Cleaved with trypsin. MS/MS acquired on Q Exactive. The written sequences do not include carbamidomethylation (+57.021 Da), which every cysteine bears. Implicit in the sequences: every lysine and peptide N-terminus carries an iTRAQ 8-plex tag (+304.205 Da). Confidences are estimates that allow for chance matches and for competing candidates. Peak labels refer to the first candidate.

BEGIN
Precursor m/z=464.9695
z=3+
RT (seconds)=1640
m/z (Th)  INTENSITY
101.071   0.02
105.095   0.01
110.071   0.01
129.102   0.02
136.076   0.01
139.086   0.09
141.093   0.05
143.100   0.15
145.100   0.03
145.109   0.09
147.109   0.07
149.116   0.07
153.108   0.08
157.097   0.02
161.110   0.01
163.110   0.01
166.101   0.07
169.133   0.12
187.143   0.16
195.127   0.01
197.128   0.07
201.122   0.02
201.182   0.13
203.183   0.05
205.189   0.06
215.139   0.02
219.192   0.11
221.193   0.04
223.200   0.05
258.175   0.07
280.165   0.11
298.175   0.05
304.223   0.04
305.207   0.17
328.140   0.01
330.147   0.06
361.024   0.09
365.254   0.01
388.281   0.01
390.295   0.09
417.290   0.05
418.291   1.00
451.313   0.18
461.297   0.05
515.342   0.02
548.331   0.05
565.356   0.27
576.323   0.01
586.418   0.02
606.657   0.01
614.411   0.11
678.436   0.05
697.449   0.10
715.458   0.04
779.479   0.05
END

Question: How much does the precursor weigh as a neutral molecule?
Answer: A neutral mass of 1391.887 Da follows from (m/z − 1.00728) × 3.

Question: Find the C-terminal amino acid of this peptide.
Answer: K (lysine).

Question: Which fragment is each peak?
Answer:
451.313 → y1+ +K
565.356 → y2+ +N
678.436 → y3+ +I
779.479 → y4+ +T
418.291 → b1+ +L
515.342 → b2+ +P
614.411 → b3+ +V
715.458 → b4+ +T
548.331 → y2-NH3+
697.449 → b4-H2O+
390.295 → a1+
586.418 → a3+
169.133 → PV-CO internal
197.128 → PV internal
201.122 → VT internal
298.175 → PVT internal
305.207 → cleaved tag

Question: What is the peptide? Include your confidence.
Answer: LPVTINK
Confidence: high, 99%

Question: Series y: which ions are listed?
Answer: y1, y2, y3 and y4.

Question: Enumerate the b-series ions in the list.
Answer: b1, b2, b3 and b4.

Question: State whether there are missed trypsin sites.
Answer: None were missed.

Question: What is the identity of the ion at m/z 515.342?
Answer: The annotation at m/z 515.342 is b2+, which stands for the first 2 residues (LP), charge 1+.